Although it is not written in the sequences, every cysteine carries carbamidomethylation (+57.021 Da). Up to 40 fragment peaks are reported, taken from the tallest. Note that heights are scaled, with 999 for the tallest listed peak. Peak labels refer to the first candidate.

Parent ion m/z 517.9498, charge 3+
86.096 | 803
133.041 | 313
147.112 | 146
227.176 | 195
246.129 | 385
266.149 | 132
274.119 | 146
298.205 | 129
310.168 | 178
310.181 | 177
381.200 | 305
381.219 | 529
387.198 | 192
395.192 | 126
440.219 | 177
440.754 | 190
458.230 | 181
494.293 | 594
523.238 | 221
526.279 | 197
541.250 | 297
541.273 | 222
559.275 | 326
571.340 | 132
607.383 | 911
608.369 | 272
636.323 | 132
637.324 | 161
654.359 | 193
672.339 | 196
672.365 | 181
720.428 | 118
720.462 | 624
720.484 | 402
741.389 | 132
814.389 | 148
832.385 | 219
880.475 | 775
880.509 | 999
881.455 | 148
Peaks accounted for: 147.112 (y1+); 310.181 (y2+); 381.219 (y3+); 494.293 (y4+); 607.383 (y5+); 720.462 (y6+); 880.509 (y7+); 440.754 (y7++); 458.230 (b4+); 559.275 (b5+); 672.365 (b6+); 832.385 (b7+); 440.219 (b4-H2O+); 814.389 (b7-H2O+); 227.176 (int(LL)); 86.096 (immonium L/I)
Proposed sequence: QSLETICLLLAYK (almost certain, 99%)
Molecular formula: C70H118N16O21S
Calculated monoisotopic mass: 1550.8378 Da
Precursor mass error: -6.6 ppm
Matched intensity: 54%
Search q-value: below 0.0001
Neutral mass: 1550.828 Da
Order taken from the database: Q1-E4

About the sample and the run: The origin of the sample is Homo sapiens. Sample conditions: material: induced pluripotent stem cells; strain: 32R1-P32. For digestion, trypsin was used. Which instrument? TripleTOF 5600.